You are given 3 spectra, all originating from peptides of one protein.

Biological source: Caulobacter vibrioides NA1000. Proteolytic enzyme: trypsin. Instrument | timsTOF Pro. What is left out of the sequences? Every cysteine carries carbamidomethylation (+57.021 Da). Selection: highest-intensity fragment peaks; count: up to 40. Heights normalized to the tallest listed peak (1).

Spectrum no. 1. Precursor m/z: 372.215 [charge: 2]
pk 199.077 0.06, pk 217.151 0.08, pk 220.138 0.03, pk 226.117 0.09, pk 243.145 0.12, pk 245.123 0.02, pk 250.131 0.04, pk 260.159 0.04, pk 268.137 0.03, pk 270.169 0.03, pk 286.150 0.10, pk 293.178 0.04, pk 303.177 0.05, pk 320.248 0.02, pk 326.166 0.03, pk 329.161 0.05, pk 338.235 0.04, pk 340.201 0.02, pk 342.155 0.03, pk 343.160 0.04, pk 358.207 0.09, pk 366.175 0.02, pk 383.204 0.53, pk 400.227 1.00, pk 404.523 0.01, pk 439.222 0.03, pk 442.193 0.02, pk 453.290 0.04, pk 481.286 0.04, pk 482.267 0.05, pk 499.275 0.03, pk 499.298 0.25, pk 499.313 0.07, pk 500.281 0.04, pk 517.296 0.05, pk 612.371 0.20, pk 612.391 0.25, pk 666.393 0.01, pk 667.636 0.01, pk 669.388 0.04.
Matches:
1) MLVPGAR (0.99)
Interpreted peaks: y4 = 400.227; y4-NH3 = 383.204; y6 = 612.391; y5 = 499.298; y3-NH3 = 286.150; int PGA = 226.117; y3 = 303.177; y5-NH3 = 482.267

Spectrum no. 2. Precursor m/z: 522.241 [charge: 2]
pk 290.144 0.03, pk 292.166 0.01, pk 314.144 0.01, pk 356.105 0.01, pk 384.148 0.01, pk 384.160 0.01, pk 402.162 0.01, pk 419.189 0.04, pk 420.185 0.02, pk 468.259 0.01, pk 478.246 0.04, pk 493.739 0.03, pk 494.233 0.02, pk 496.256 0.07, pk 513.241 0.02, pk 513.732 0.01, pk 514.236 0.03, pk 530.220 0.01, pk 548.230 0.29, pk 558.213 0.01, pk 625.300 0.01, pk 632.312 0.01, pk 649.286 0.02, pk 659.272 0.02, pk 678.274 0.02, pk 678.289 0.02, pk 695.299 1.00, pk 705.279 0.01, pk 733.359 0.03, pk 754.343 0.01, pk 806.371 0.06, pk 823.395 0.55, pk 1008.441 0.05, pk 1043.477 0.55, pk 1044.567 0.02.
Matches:
1) GYKFEEDR (0.99)
Interpreted peaks: y5 = 695.299; y6 = 823.395; prec = 1043.477; y4 = 548.230; b4 = 496.256; y6-NH3 = 806.371; y3 = 419.189; b4-H2O = 478.246; y2 = 290.144; y7^2 = 493.739; prec-H2O^2 = 513.241; y5-NH3 = 678.274; y4-H2O = 530.220; prec-NH3^2 = 513.732; int YK = 292.166; y3-NH3 = 402.162; b6 = 754.343; b5 = 625.300; a4 = 468.259

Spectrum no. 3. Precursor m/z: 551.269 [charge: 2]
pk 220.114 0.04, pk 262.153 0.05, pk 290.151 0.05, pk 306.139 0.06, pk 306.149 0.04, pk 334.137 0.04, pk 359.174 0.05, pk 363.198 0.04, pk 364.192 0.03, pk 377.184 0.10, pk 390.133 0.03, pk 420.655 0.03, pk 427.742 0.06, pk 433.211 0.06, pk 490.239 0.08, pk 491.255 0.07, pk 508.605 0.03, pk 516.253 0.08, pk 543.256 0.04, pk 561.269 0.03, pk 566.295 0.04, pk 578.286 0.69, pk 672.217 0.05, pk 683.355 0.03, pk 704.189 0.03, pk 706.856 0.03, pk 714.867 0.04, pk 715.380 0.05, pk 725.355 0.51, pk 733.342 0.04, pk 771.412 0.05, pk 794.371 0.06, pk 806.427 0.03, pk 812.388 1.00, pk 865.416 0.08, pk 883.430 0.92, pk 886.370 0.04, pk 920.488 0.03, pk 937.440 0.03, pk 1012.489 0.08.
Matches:
1) AFASFSQTSR (0.99)
Interpreted peaks: y7 = 812.388; y8 = 883.430; y5 = 578.286; y6 = 725.355; b4 = 377.184; y8-H2O = 865.416; y9-H2O = 1012.489; y4 = 491.255; y7-H2O = 794.371; y8-H2O^2 = 433.211; y2 = 262.153; b3 = 290.151; b4-H2O = 359.174; y3 = 363.198; y5-NH3 = 561.269

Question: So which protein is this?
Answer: Aldehyde dehydrogenase (CCNA_00424, A0A0H3C6U9).

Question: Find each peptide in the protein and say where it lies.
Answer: AFASFSQTSR (54-63), GYKFEEDR (120-127), MLVPGAR (285-291).

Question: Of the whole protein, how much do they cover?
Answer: The covered part amounts to 25 of 479 residues (5%).